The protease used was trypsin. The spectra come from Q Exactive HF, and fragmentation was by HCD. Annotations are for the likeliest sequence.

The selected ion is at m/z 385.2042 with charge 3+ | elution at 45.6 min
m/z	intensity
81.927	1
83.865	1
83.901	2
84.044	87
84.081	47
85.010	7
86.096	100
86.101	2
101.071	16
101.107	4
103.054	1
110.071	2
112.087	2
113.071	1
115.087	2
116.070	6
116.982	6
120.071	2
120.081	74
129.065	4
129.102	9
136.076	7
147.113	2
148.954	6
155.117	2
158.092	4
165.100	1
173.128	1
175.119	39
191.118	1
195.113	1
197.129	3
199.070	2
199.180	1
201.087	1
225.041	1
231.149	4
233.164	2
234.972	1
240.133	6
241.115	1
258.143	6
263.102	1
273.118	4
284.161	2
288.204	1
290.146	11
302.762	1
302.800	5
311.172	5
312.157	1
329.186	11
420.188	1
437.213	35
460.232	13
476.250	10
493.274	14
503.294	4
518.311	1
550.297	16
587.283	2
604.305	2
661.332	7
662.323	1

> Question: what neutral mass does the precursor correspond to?
(m/z − 1.00728) × 3 = 1152.591 Da.

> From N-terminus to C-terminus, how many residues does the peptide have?
9 residues long.

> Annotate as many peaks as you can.
y(1) +R at 175.119; y(2) +D at 290.146; y(3) +F at 437.213; y(4) +L at 550.297; b(2) +KE at 258.143; b(4) +AF at 476.250; b(5) +Q at 604.305; y(1)-NH3 at 158.092; y(2)-NH3 at 273.118; y(3)-NH3 at 420.188; y(5)-NH3 at 661.332; b(2)-H2O at 240.133; b(2)-NH3 at 241.115; b(3)-H2O at 311.172; b(3)-NH3 at 312.157; b(5)-NH3 at 587.283; a(1) at 101.107; int EA at 201.087; int FD at 263.102; immonium E-H2O at 84.044; immonium K-NH3 at 84.081; immonium L/I at 86.096; immonium Q at 101.071; immonium R-NH3 at 112.087; immonium F at 120.081

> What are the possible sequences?
KEAFQLFDR (0.99)

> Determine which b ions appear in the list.
b2, b4 and b5.

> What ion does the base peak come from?
What appears at m/z 86.096 is immonium L/I, namely the immonium ion of leucine or isoleucine.

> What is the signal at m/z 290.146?
The annotation at m/z 290.146 is y(2), which stands for the last 2 residues (DR), charge 1+.